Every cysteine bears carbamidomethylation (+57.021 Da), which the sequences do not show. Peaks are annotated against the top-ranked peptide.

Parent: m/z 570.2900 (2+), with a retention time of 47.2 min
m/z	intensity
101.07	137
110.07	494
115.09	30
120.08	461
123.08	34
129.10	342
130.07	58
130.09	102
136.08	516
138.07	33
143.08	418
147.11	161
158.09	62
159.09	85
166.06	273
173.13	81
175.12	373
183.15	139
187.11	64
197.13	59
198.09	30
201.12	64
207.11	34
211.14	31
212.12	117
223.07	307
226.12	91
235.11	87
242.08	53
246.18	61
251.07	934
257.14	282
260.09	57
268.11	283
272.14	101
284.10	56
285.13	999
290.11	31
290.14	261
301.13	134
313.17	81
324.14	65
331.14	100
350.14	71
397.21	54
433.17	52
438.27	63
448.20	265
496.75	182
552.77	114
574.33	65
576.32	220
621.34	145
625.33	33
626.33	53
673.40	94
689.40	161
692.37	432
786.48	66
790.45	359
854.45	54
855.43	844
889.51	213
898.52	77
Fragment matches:
285.13	b2
855.43	y7
136.08	imm. Y
110.07	imm. H
120.08	imm. F
692.37	y6
175.12	y1
257.14	a2
448.20	b3
290.14	y2
496.75	y8^2+
621.34	y5
301.13	int HY
272.14	y2-H2O
235.11	int YA
158.09	y1-NH3
207.11	int YA-CO
Peptide call: FHYAFALN[Deamidated]R (prob. 0.90)
PTMs: deamidation on N8 | Chemical formula: C55H74N14O13 | Explained intensity: 48% | Neutral mass: 1138.565 Da | Order not fixed by the main ion series: F5-L7

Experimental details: Organism of origin: Homo sapiens. The study examines how the apoptosis signal-regulating kinase (ASK1, ASK2, ASK3) signalosome assembles and what its stoichiometry is in human cells under stress from the lipid electrophile 4-hydroxynonenal (HNE). Tagged and endogenous ASK proteins were immunoprecipitated from cells treated with HNE or ethanol vehicle, with control pull-downs and ASK1 siRNA knockdown, then analysed by targeted mass spectrometry with calibration curves. Complexes were also separated by size exclusion chromatography. Affinity or immunoprecipitation of ASK complexes from cell lysates, tryptic digestion, stable isotope-labelled peptide standards; size exclusion fractionation; LC-MS/MS on Q Exactive Plus with discovery and parallel reaction monitoring acquisition. Experimental condition: tag: FLAG. Protease used: trypsin. Precursor fragmentation: HCD.